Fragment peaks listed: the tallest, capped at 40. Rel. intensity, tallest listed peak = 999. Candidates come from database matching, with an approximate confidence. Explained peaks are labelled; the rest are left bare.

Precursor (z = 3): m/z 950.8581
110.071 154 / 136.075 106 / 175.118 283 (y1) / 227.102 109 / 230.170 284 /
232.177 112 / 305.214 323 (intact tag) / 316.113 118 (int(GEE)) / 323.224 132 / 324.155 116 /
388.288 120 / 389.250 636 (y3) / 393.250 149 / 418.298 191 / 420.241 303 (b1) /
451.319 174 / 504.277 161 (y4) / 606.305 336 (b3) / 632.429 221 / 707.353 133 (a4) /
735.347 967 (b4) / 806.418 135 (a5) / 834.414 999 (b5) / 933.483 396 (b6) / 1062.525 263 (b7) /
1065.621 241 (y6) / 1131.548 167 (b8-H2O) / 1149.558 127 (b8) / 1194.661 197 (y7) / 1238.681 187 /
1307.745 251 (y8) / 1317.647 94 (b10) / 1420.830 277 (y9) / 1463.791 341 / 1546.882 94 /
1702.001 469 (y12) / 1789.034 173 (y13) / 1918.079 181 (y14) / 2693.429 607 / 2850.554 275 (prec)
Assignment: (+304.21)-DGEEVVESPALLLEK(+304.21)EDTIR
How sure: firm, 99%
Modified residues: a TMTpro tag on the N-terminus and a TMTpro tag on K15
Error: +0.2 ppm
Matched intensity: 71%
Observed mass: 2849.552 Da
Order not fixed by the main ion series: G2-E3, P9-A10, K15-E16, T18-I19

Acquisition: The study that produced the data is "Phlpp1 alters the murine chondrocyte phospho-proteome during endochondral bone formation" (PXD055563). The specimen is from Mus musculus. Recorded for this sample: material: chondrocytes; extract: total protein (unenriched); fraction: 03. The peptides come from proteins digested with trypsin. Acquisition was done on Orbitrap Fusion Lumos.